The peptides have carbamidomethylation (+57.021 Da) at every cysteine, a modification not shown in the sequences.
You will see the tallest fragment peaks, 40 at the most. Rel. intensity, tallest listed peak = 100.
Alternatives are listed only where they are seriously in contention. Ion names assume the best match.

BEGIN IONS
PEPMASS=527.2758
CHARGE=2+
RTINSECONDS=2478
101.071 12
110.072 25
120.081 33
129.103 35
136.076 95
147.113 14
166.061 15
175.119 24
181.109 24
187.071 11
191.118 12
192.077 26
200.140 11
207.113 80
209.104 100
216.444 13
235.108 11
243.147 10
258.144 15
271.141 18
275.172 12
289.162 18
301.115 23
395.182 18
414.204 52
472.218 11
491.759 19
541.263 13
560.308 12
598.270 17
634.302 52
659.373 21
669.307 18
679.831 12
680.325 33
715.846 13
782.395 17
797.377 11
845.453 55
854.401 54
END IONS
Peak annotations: 147.113 y1 +K, 275.172 y2 +Q, 560.308 y5 +DAV, 659.373 y6 +V, 845.453 y7 +W, 491.759 y8++ +H, 209.104 b2 +AH, 395.182 b3 +W, 129.103 y1-H2O, 258.144 y2-NH3, 181.109 a2, 472.218 int. WVDA, 101.071 imm(Q), 110.072 imm(H)
Top hit: AHWVDAVQK (99%)
Modified residues: none | Calculated monoisotopic mass: 1052.5403 Da | Backbone bonds with an ion: 6 of 8 | Source protein: B box and SPRY domain-containing protein (Bspry, Q80YW5) | Position in protein: 196-204 | Measured neutral mass: 1052.537 Da | Residues whose order the peaks leave open: D5-V7

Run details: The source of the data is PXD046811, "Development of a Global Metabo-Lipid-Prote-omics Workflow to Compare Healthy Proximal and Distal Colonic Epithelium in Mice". The specimen is from Mus musculus. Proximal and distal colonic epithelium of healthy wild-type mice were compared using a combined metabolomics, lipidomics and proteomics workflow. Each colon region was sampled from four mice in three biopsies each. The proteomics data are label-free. Experimental condition: genotype: wild type; health: healthy. Digestion protease: trypsin. The instrument in this experiment was Q Exactive HF-X; ions were fragmented by HCD.